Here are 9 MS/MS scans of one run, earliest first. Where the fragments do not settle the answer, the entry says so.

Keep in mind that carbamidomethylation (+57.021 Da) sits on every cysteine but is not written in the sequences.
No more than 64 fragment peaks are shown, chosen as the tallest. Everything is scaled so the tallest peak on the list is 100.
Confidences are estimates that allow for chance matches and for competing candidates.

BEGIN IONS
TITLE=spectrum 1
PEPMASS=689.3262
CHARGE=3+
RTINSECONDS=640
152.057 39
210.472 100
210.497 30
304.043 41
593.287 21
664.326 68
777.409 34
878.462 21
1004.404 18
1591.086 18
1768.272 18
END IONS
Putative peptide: KGETQNEESNATLANSSTGK [weak]
Marked peaks:
m/z 593.29: y6
m/z 664.33: y7
m/z 777.41: y8
m/z 878.46: y9

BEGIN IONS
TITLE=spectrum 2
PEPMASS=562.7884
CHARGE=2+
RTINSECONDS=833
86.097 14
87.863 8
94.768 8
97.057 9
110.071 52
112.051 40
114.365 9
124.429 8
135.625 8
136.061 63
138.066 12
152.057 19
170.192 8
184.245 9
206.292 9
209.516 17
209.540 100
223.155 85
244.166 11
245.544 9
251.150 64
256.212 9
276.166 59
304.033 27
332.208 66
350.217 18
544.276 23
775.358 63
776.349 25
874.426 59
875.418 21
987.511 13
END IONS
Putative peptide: HIVPDATDTR [strong]
Protein: Uncharacterized protein (TGME49_269620, S8EY69)
Marked peaks:
m/z 86.10: imm. L/I
m/z 110.07: imm. H
m/z 223.16: a2
m/z 251.15: b2
m/z 276.17: y2
m/z 332.21: b3-H2O
m/z 350.22: b3
m/z 775.36: y7
m/z 874.43: y8
m/z 987.51: y9

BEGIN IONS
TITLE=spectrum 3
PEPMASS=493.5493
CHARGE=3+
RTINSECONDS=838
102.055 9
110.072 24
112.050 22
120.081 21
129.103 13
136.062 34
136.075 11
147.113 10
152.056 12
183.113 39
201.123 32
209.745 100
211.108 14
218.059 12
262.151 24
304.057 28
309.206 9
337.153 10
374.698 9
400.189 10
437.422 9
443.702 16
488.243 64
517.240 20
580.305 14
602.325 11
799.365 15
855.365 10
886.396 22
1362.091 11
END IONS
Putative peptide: EVGCFSSSHPESR [strong]
Protein: Phosducin, putative (TGME49_246100, A0A125YW87)
Marked peaks:
m/z 102.06: a1
m/z 110.07: imm. H
m/z 120.08: imm. F
m/z 201.12: a2
m/z 211.11: b2-H2O
m/z 218.06: internal-GC
m/z 262.15: y2
m/z 400.19: y7++
m/z 443.70: y8++
m/z 488.24: y4
m/z 517.24: y9++
m/z 799.37: y7
m/z 886.40: y8

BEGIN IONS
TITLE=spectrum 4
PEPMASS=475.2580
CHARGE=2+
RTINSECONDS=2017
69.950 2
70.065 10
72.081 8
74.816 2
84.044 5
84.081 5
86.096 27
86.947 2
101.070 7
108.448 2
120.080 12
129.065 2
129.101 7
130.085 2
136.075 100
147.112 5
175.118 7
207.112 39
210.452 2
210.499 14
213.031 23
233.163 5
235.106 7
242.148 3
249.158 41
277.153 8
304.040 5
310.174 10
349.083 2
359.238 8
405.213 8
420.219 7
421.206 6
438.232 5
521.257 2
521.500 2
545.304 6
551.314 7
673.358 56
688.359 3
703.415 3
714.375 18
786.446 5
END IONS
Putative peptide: YLGAADALR [strong]
Protein: Peptidase M16 inactive domain-containing protein (TGRH88_047260, A0A7J6K1V2)
Marked peaks:
m/z 86.10: imm. L/I
m/z 101.07: internal-GA-CO
m/z 129.07: internal-GA
m/z 136.08: imm. Y
m/z 175.12: y1
m/z 242.15: internal-LGA
m/z 249.16: a2
m/z 277.15: b2
m/z 359.24: y3
m/z 405.21: b4
m/z 545.30: y5
m/z 673.36: y7
m/z 786.45: y8

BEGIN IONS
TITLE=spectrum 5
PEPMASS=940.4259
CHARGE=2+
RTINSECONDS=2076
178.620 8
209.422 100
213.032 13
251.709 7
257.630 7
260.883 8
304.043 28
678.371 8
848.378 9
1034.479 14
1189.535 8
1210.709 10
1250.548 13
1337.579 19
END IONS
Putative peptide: SVGADLSSESVANTEEER [weak]
Marked peaks:
m/z 848.38: y7
m/z 1034.48: y9
m/z 1250.55: y11
m/z 1337.58: y12

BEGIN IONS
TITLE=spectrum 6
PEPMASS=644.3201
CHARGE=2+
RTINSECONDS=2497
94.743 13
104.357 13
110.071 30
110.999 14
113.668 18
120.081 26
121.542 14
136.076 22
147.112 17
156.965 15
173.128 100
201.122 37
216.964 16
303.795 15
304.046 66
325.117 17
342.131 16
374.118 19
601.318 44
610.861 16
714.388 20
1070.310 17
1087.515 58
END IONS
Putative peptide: TVDEELPEDLK [strong]
Protein: Rhoptry neck protein 2 (RON2, B6KV60)
Marked peaks:
m/z 147.11: y1
m/z 173.13: a2
m/z 201.12: b2
m/z 342.13: internal-PED
m/z 374.12: internal-DEE
m/z 601.32: y5
m/z 1087.52: y9

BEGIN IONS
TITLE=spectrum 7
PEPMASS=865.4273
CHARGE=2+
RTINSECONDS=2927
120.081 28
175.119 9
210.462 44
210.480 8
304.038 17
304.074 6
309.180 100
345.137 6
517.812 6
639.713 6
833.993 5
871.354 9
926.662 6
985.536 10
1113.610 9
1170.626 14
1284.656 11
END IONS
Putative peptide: TNETNGGAAQNALEALR [strong]
Protein: transaldolase (TGME49_229360, S8F088)
Marked peaks:
m/z 175.12: y1
m/z 345.14: b3
m/z 985.54: y9
m/z 1113.61: y11
m/z 1170.63: y12
m/z 1284.66: y13

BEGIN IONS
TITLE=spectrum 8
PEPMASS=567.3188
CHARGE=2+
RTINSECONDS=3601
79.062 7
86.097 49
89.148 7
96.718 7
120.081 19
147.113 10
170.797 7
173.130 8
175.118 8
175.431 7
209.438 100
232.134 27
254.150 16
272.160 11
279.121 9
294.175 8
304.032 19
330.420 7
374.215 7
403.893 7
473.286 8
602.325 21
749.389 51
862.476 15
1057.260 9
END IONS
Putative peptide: GTLLFEVAQR [very strong]
Protein: Bromodomain-containing protein (TGME49_263580, S8F505)
Marked peaks:
m/z 86.10: imm. L/I
m/z 120.08: imm. F
m/z 175.12: y1
m/z 254.15: b3-H2O
m/z 272.16: b3
m/z 374.22: y3
m/z 473.29: y4
m/z 602.33: y5
m/z 749.39: y6
m/z 862.48: y7

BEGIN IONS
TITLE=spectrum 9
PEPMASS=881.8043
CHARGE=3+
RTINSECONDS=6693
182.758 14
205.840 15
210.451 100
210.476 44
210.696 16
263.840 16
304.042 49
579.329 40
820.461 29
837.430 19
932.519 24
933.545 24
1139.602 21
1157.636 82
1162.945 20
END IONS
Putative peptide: LPPDVQVALFSATM[Oxidation]PQDILELTTK [weak]
Marked peaks:
m/z 579.33: y10++
m/z 820.46: b8
m/z 932.52: y8
m/z 933.55: b9
m/z 1157.64: y10

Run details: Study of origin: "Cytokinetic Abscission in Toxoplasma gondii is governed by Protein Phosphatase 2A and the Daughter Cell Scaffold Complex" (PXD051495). The material is from Toxoplasma gondii. Proteolysis was carried out with trypsin. What were the spectra measured on? Q Exactive HF.